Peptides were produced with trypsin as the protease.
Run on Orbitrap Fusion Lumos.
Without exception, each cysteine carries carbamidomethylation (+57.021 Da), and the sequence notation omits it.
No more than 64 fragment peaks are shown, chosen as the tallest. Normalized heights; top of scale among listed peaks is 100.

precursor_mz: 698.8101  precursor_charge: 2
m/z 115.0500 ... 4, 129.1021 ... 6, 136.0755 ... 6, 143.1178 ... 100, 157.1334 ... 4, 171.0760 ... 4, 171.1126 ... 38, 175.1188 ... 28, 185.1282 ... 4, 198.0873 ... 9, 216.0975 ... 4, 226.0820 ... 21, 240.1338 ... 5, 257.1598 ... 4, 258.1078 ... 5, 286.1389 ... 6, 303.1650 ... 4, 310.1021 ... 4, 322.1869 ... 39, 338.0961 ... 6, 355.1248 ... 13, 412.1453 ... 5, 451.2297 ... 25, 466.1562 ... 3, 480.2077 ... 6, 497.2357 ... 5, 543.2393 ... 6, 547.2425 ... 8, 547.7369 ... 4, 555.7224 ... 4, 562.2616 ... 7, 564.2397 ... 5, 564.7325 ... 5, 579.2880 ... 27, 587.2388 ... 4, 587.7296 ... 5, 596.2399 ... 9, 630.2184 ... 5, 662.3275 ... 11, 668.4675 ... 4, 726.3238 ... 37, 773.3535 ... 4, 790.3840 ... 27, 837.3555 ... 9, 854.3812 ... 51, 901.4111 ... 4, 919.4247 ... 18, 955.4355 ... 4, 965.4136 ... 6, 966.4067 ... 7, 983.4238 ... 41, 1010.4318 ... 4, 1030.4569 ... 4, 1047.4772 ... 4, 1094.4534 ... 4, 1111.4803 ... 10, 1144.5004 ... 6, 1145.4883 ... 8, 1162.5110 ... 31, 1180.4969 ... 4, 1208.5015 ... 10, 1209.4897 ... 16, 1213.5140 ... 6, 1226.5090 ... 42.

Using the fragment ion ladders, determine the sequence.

In neutral form, the 2+ precursor at m/z 698.8101 has a mass of 1395.606 Da.

Series: y; read from: C-terminus; start: water plus a proton (19.018):
y1 175.1188: +156.1010 = R
y2 322.1869: +147.0681 = F
y3 451.2297: +129.0428 = E
y4 579.2880: +128.0583 = Q
y5 726.3238: +147.0358 = M(+15.99)
y6 854.3812: +128.0574 = Q
y7 983.4238: +129.0426 = E
y8 1111.4803: +128.0565 = Q
y9 1226.5090: +115.0287 = possibly D
Remainder from the last y ion to MH+: 170.10 = possibly A + V, or G + L/I

b series, N-terminal residue first, counted from a proton (1.007):
b2 171.1126: +170.1053 = possibly A + V, or G + L/I
b3 286.1389: +115.0263 = possibly D
b5 543.2393: +257.1004 = possibly A + W, or C(+57.02) + P, or E + Q

From these steps alone: <gap 170.1053><gap 115.0263>QEQM[Oxidation]QEFR.

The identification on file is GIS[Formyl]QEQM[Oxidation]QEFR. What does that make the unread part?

170.1053: GI, 170.106 by calculation
115.0263: S[Formyl], 115.027 by calculation
Calculated mass 1395.609 Da; observed 1395.606 Da.

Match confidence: good, 90%
Annotation:
* 143.1178 = a2
* 171.1126 = b2
* 175.1188 = y1
* 258.1078 = int QE
* 286.1389 = b3
* 322.1869 = y2
* 451.2297 = y3
* 543.2393 = b5
* 547.2425 = y8-H2O²⁺
* 547.7369 = y8-NH3²⁺
* 562.2616 = y4-NH3
* 579.2880 = y4
* 662.3275 = y5-CH4SO
* 726.3238 = y5
* 790.3840 = y6-CH4SO
* 837.3555 = y6-NH3
* 854.3812 = y6
* 919.4247 = y7-CH4SO
* 965.4136 = y7-H2O
* 983.4238 = y7
* 1047.4772 = y8-CH4SO
* 1094.4534 = y8-NH3
* 1111.4803 = y8
* 1162.5110 = y9-CH4SO
* 1208.5015 = y9-H2O
* 1209.4897 = y9-NH3
* 1226.5090 = y9